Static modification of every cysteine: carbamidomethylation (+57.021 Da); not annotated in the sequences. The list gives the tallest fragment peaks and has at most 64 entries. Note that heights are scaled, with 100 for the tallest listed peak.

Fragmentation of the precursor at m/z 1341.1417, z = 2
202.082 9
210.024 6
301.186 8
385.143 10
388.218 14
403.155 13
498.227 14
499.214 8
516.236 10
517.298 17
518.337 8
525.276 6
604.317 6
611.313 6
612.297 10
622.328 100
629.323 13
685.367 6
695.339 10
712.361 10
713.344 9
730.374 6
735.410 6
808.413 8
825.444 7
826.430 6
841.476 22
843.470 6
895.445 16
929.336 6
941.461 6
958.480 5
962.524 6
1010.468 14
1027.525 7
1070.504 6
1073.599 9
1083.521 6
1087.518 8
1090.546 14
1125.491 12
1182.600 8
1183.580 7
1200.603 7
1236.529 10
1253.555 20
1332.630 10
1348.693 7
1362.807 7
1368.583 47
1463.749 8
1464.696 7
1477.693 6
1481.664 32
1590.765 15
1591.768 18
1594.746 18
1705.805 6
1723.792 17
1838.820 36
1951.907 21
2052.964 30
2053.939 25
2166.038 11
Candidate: NSNSLLTLDELIDQDDCIPHSGPK
Estimated confidence: 99%
Close rivals: nothing close
Precursor error: +1.4 ppm; Intensity explained: 76%; Bonds covered: 20 of 23; Organism: Mus musculus; Order not fixed by the main ion series: N1-S2, G22-K24
Ion assignments: y3 at 301.186, y4 at 388.218, y5 at 525.276, y6 at 622.328, y7 at 735.410, y8 at 895.445, y9 at 1010.468, y10 at 1125.491, y11 at 1253.555, y12 at 1368.583, y13 at 1481.664, y14 at 1594.746, y15 at 1723.792, y16 at 1838.820, y17 at 1951.907, y18 at 2052.964, y19 at 2166.038, y19^2 at 1083.521, y21^2 at 1183.580, b2 at 202.082, b4 at 403.155, b5 at 516.236, b6 at 629.323, b7 at 730.374, b9 at 958.480, b10 at 1087.518, b11 at 1200.603, y6-H2O at 604.317, y11-NH3 at 1236.529, b4-H2O at 385.143, b5-H2O at 498.227, b5-NH3 at 499.214, b6-H2O at 611.313, b6-NH3 at 612.297, b7-H2O at 712.361, b7-NH3 at 713.344, b8-H2O at 825.444, b8-NH3 at 826.430, b9-NH3 at 941.461, b10-NH3 at 1070.504, b11-H2O at 1182.600, p-NH3^2 at 1332.630, y18 isotope at 2053.939

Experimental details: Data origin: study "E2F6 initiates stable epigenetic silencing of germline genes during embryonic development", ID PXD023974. The sample comes from Mus musculus. Recorded for this sample: strain: E14TG2a embryonic stem cells; material: nuclear extract; genotype: control (no tagged E2F6); treatment: anti-HA immunoprecipitation. The experiment used Q Exactive Plus as its mass spectrometer.